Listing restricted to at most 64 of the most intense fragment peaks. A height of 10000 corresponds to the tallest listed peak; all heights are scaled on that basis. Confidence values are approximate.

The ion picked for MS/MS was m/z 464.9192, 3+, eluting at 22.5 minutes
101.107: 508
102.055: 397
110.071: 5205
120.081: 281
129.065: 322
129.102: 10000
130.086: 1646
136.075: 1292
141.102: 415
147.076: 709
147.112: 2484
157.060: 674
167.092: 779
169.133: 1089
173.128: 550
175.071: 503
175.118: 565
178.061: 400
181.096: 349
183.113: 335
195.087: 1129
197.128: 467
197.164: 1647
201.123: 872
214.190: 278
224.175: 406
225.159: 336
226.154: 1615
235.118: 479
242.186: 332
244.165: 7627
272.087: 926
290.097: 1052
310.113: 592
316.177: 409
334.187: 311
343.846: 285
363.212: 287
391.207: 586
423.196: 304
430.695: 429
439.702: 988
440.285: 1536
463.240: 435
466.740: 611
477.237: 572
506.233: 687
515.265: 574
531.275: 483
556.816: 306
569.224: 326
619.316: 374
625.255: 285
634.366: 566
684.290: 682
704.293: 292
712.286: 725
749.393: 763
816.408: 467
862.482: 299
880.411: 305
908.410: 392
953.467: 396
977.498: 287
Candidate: KISSDLDGHPVPK (almost certain)
PTMs: none
Molecular formula: C61H101N17O20
Error: -3.7 ppm
Taxon: Homo sapiens
Labelled peaks: 147.11 is y1, 244.17 is y2, 440.29 is y4, 634.37 is y6, 749.39 is y7, 862.48 is y8, 977.50 is y9, 242.19 is b2, 531.28 is b5, 816.41 is b8, 953.47 is b9, 477.24 is b9++, 129.10 is y1-H2O, 130.09 is y1-NH3, 226.15 is y2-H2O, 224.18 is b2-H2O, 225.16 is b2-NH3, 101.11 is a1, 214.19 is a2, 272.09 is int(SSD-H2O), 290.10 is int(SSD), 310.11 is int(DGH), 334.19 is int(HPV), 391.21 is int(GHPV), 423.20 is int(LDGH), 110.07 is Imm-H

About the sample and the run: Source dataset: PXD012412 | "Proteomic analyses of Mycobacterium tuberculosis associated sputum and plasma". Organisms in this study: Mycobacterium tuberculosis and Homo sapiens. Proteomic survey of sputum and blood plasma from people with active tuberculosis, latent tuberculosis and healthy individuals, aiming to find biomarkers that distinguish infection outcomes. Sample conditions: extract: FASP tryptic digest. Peptides were produced with trypsin as the protease. Instrument used: Q Exactive. Fragmentation used: HCD.